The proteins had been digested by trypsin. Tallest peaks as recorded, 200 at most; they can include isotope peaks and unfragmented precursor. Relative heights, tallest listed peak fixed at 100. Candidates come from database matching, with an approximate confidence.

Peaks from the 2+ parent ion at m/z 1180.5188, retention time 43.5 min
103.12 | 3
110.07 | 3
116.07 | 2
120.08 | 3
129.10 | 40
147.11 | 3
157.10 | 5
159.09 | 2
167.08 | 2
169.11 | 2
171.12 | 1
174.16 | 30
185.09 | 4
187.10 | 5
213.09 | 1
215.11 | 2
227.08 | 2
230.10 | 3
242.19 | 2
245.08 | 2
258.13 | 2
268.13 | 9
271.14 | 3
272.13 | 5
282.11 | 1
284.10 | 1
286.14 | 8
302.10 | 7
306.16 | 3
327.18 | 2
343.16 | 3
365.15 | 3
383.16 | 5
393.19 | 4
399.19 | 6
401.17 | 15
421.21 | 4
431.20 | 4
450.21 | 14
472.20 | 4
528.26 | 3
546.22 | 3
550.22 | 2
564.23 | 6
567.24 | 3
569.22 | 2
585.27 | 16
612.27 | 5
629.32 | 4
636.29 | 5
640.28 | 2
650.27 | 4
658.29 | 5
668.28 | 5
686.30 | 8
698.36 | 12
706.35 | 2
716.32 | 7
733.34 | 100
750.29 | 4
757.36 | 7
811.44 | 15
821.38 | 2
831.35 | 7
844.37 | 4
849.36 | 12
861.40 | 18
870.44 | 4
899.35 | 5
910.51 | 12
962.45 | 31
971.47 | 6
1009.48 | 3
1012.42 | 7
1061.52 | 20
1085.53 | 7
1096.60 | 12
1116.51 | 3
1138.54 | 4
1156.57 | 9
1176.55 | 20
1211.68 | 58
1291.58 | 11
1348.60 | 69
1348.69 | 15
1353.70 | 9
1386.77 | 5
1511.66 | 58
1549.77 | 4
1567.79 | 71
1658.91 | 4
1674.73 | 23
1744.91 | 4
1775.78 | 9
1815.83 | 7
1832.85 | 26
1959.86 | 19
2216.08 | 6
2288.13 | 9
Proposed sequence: VGEDPSTYYGDDVTQPWGSMR
Estimated probability: 0.90
Runners-up: none in contention
Matched intensity: 54%
Cleavages seen: 17 of 20
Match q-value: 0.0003
Neutral mass: 2359.023 Da
Residues the ladder does not order: V1-G2, P5-S6, M20-R21
Fragment annotation: 306.16 y2, 393.19 y3, 450.21 y4, 636.29 y5, 733.34 y6, 861.40 y7, 962.45 y8, 1061.52 y9, 1176.55 y10, 1291.58 y11, 1348.60 y12, 1511.66 y13, 1674.73 y14, 1775.78 y15, 1959.86 y17, 157.10 b2, 286.14 b3, 401.17 b4, 686.30 b7, 849.36 b8, 1012.42 b9, 716.32 y6-NH3, 844.37 y7-NH3, 268.13 b3-H2O, 383.16 b4-H2O, 567.24 b6-H2O, 668.28 b7-H2O, 831.35 b8-H2O, 129.10 a2, 167.08 internal PS-H2O, 185.09 internal PS, 213.09 internal DP, 245.08 internal ED, 302.10 internal GED, 612.27 internal PSTYY